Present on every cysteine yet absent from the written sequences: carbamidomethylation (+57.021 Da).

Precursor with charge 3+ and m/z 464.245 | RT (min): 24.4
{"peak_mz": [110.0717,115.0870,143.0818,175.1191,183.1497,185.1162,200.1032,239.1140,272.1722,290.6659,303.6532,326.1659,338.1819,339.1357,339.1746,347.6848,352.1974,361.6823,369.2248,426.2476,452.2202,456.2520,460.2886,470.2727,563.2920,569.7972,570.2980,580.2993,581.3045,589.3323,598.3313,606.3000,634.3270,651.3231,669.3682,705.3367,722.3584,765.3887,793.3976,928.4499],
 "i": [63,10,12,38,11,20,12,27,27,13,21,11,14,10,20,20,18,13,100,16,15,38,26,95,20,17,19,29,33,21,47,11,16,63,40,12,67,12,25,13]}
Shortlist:
* GGSHLQAAAQTPPR (99%)
Molecular formula: C58H95N21O19 | Theoretical neutral mass: 1389.7113 Da | Intensity explained: 67% | Backbone bonds with an ion: 7 of 13 | Stretches of unproven order: G1-A7
Matched peaks:
  110.0717 imm H
  115.0870 int AA-CO
  143.0818 int AA
  175.1191 y1
  185.1162 y3^2
  200.1032 int QA
  272.1722 y2
  290.6659 y5-H2O^2
  326.1659 b7^2
  338.1819 int SHL
  352.1974 y3-NH3
  361.6823 b8^2
  369.2248 y3
  470.2727 y4
  581.3045 y5-NH3
  598.3313 y5
  651.3231 b7
  669.3682 y6
  705.3367 b8-NH3
  722.3584 b8
  793.3976 b9

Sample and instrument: Organism(s): Homo sapiens. Tandem mass spectra were obtained by HCD.